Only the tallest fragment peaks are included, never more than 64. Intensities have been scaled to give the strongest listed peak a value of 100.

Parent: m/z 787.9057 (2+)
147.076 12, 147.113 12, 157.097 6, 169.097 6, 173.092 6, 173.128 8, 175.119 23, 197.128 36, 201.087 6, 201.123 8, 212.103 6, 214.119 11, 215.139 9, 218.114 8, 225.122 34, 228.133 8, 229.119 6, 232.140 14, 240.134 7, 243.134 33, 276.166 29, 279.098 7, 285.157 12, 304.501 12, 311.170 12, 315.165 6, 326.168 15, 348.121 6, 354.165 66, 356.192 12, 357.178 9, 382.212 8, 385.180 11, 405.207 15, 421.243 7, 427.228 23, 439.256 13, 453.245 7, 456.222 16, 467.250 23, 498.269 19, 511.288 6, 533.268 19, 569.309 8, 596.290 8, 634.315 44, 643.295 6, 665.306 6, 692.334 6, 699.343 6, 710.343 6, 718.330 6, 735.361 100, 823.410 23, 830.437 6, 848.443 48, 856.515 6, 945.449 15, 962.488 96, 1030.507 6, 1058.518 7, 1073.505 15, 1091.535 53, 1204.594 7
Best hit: QLELENLTTQETR
Confidence: 99%
Modified residues: none | Chemical formula: C65H111N19O26 | Intensity explained: 65% | Backbone bonds with an ion: 9 of 12 | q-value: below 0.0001 | Protein: Tyrosine-protein phosphatase non-receptor type 1 (PTPN1, P18031) | Location: 157-169 | Observed mass: 1573.797 Da
What each peak is:
175.119: y1
197.128: internal LT-18
215.139: internal LT
225.122: b2-17
228.133: internal NL
243.134: internal LE
276.166: y2
354.165: b3-17
357.178: internal LEN
405.207: y3
467.250: b4-17
533.268: y4
596.290: b5-17
634.315: y5
718.330: y6-17
735.361: y6
823.410: b7-17
830.437: y7-18
848.443: y7
945.449: y8-17
962.488: y8
1091.535: y9

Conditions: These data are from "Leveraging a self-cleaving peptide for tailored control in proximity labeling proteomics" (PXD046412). Sampled organism(s): Homo sapiens. Sample conditions: material: cells; extract: streptavidin pull-down of biotinylated proteins. Enzyme: trypsin. Run on Q Exactive HF. The software merged each recognised isotope cluster into one peak at charge 1.